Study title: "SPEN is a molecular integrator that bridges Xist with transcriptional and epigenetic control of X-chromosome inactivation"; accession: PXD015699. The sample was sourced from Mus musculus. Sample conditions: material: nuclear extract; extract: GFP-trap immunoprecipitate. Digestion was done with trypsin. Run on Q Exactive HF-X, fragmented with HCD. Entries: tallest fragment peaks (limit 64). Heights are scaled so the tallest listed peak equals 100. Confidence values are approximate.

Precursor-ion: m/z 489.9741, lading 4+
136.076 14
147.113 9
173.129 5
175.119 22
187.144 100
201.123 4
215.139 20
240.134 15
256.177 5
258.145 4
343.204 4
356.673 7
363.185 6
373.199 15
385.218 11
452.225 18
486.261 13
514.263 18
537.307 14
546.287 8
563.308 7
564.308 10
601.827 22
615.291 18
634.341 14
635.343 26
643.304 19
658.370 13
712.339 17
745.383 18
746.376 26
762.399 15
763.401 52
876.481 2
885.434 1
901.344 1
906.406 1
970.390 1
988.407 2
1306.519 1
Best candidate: EKPEDMKENGSPYNYR (fairly confident)
PTMs: none
Share of listed intensity explained: 20%
Bonds covered: 5 of 15
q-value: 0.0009
Organism: Mus musculus
Peak identities: 136.076 is Imm-Y; 175.119 is y1; 240.134 is b2-18; 258.145 is b2; 356.673 is y5^2; 452.225 is y3; 615.291 is y4; 712.339 is y5